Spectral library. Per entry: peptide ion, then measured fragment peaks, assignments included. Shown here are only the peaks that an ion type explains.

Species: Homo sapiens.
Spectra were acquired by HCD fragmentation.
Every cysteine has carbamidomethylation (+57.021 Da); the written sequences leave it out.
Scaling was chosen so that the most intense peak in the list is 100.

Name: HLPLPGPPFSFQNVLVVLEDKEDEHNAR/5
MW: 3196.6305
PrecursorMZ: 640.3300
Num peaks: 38
110.072 10 H immonium
120.081 19 F immonium
155.082 6 int PG
175.120 8 y1
185.166 19 int VL-CO
211.145 9 int LP
213.161 19 int VL
217.134 19 int PF-CO
223.157 13 a2
245.130 11 int PF
251.151 33 b2
356.712 7 b7^2
365.220 25 int PLPG
461.289 34 b4
491.229 6 y8-NH3^2
496.259 6 int PGPPF
497.261 8 y4
499.739 8 y8^2
557.252 7 y9^2
615.364 100 b6
621.769 8 y10^2
626.306 14 y5
678.315 22 y11^2
727.848 23 y12^2
741.328 9 y6
777.385 29 y13^2
829.417 22 y21^3
833.928 30 y14^2
870.372 13 y7
883.464 6 y15^2
940.481 17 y16^2
998.474 8 y8
1004.517 5 y17^2
1078.049 6 y18^2
1113.500 12 y9
1121.563 22 y19^2
1242.538 9 y10
1454.693 7 y12
Chance of being right: 90%

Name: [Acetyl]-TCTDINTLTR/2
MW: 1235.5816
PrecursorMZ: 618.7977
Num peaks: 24
116.071 16 a1
133.043 89 C(cam) immonium
144.065 17 b1
175.118 33 y1
234.090 17 int CT-CO
259.140 4 y2-NH3
262.085 14 int CT
276.166 28 y2
286.085 48 b2-H2O
304.097 4 b2
359.100 15 int CTD-H2O
377.111 31 int CTD
387.132 5 b3-H2O
389.249 19 y3
490.297 29 y4
502.163 9 b4-H2O
587.316 6 y5-NH3
604.340 79 y5
717.424 77 y6
815.416 4 y7-NH3
832.450 100 y7
916.477 4 y8-NH3
933.499 72 y8
1093.524 5 y9
Chance of being right: 99%